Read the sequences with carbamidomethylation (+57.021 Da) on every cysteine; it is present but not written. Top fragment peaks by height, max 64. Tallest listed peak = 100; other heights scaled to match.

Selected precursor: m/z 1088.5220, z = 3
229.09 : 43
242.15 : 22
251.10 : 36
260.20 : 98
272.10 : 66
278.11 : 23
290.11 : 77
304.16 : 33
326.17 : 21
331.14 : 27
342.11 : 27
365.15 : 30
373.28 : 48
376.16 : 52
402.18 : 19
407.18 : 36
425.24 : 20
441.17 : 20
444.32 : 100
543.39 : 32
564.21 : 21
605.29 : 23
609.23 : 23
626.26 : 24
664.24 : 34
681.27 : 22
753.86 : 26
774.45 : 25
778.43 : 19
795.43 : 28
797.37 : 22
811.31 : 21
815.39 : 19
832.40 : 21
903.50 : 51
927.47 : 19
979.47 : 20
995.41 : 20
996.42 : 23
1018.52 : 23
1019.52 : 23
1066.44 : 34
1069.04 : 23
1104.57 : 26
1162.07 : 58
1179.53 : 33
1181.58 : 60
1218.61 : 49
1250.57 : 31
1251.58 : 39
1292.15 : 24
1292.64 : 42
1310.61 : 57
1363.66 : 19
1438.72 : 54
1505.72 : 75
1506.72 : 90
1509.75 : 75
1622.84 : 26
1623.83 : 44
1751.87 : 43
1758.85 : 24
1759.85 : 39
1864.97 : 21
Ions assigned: 260.20 is y2 +IK; 373.28 is y3 +I; 444.32 is y4 +A; 543.39 is y5 +V; 774.45 is y7 +CA; 903.50 is y8 +E; 1018.52 is y9 +D; 1181.58 is y10 +Y; 1310.61 is y11 +E; 1438.72 is y12 +K; 1509.75 is y13 +A; 1622.84 is y14 +L; 1751.87 is y15 +E; 1864.97 is y16 +L; 1069.04 is y19 2+ +NSA; 1104.57 is y20 2+ +A; 1162.07 is y21 2+ +D; 1218.61 is y22 2+ +L; 1292.15 is y23 2+ +F; 290.11 is b3 +AMS; 681.27 is b6 +YNN; 272.10 is b3-H2O; 664.24 is b6-NH3; 811.31 is b7-NH3; 229.09 is int. NN; 242.15 is int. AVA; 251.10 is int. SY; 278.11 is int. YN; 331.14 is int. CAV; 365.15 is int. SYN; 376.16 is int. NNF; 402.18 is int. CAVA; 1019.52 is y9 M+1; 1292.64 is y23 2+ M+1; 1623.83 is y14 M+1
Candidates:
1. AMSYNNFLDANSALELAKEYDECAVAIIK (99%)
Modifications: only the fixed ones | Mass error: -2.6 ppm | Intensity explained: 64% | Bonds covered: 20 of 28 | Protein's organism: Nitrospira moscoviensis | Neutral mass: 3262.544 Da | Order taken from the database: A1-S3, Y4-N6, N11-A13, C23-A24, I28-K29

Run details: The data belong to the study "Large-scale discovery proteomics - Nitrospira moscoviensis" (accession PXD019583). The specimen is from Nitrospira moscoviensis. Sample conditions: run type: fraction series; strain: M-1; genome: NZ_CP011801.1; material: cells; medium: NOB mineral salts medium with nitrite; setting: membrane bioreactor, steady state; extract: soluble protein fraction, high pH reversed-phase fractionated; fraction: high pH fraction 6. Protein cleavage by trypsin. Mass spectrometer: Q Exactive.